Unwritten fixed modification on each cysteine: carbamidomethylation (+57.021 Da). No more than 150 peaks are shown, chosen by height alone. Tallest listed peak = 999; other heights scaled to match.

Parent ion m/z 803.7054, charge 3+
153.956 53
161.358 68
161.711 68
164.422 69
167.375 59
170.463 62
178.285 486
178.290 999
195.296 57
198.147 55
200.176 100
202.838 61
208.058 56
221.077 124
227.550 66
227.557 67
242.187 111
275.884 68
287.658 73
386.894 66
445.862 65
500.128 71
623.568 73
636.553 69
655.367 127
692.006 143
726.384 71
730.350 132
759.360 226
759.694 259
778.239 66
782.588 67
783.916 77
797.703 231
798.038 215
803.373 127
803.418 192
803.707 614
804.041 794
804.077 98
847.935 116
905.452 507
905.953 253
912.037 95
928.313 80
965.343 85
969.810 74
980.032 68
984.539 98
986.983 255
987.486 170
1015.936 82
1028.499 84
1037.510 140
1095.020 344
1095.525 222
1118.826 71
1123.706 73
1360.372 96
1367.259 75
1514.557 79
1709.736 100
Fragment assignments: y2 +SD at 221.077, b5 at 655.367, b9 at 984.539, b16^2+ at 847.935, b17^2+ +D at 905.452, b18^2+ +Y at 986.983, b19^2+ +T at 1037.510, b20^2+ +D at 1095.020, b19-H2O^2+ at 1028.499, parent-H2O^3+ at 797.703, parent^3+ at 803.707, parent-H2O^3+ isotope at 798.038, parent^3+ isotope at 804.041, b17^2+ isotope at 905.953, b18^2+ isotope at 987.486, b20^2+ isotope at 1095.525
Ranked matches:
1) RFHTLSGGKPQVEGAEDYTDSD (0.90)
PTMs: none; Elemental formula: C102H153N29O39; Backbone bonds with an ion: 7 of 21; Protein: Macrodomain Ori protein (maoP, P0ADN4); Neutral mass: 2408.094 Da; Peptide ends: one end was not made by the enzyme; Stretches of unproven order: R1-L5, S6-K9, P10-E16, S21-D22

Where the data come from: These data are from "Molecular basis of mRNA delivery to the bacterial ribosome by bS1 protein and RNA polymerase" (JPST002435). Organism: Escherichia coli. Sample conditions: fraction: peptide SEC fraction 8. enzyme=trypsin. Note that the data were acquired on Orbitrap Fusion Lumos with HCD fragmentation.